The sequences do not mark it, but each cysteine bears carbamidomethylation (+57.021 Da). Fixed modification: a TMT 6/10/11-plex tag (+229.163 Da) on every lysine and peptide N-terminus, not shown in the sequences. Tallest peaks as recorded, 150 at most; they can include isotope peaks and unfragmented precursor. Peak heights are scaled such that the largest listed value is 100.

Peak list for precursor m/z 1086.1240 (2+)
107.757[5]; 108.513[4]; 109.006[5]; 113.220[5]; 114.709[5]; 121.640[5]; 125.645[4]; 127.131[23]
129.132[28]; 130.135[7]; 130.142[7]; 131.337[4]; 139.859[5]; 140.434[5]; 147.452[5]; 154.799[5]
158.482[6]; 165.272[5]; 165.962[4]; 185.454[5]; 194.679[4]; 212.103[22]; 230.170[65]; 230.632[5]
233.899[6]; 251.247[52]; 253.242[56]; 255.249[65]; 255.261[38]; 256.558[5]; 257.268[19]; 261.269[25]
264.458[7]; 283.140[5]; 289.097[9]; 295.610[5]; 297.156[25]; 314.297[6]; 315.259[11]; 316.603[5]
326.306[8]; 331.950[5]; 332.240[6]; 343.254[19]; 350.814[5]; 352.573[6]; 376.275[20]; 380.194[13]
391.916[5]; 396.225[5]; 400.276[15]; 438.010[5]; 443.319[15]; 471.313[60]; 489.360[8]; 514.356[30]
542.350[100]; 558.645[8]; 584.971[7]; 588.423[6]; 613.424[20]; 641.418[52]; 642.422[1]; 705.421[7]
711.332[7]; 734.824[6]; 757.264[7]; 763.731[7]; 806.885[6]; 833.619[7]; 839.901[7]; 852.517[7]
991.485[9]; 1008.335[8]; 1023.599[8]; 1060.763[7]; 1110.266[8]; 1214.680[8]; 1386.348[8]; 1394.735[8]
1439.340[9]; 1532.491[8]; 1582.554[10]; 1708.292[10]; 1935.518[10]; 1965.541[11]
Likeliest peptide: LGAAVPNPAQVCQFLK (0.99)
Error: -0.2 ppm
Explained intensity: 46%
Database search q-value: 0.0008
Observed mass: 2170.233 Da
Fragment assignments: 127.13 reporter, 129.13 reporter, 130.14 reporter, 130.14 reporter, 230.17 cleaved tag, 283.14 NPA internal, 297.16 PAQ internal, 315.26 a1, 343.25 b1, 376.28 y1, 380.19 PNPA internal, 396.23 PAQV internal, 400.28 b2, 443.32 a3, 471.31 b3, 489.36 y2, 514.36 a4, 542.35 b4, 613.42 a5, 641.42 b5, 642.42 b5 isotope, 852.52 b7

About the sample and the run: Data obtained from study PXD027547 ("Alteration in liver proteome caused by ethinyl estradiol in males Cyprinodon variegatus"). Organism: Cyprinodon variegatus. Experimental condition: run type: fraction series; material: liver; sex: male; TMT mix: 5 ethinyl estradiol 100 ng/L pools and 5 solvent control (DMSO) pools; time: 7 days exposure. The sample was digested using trypsin. Acquisition instrument: LTQ Orbitrap Elite.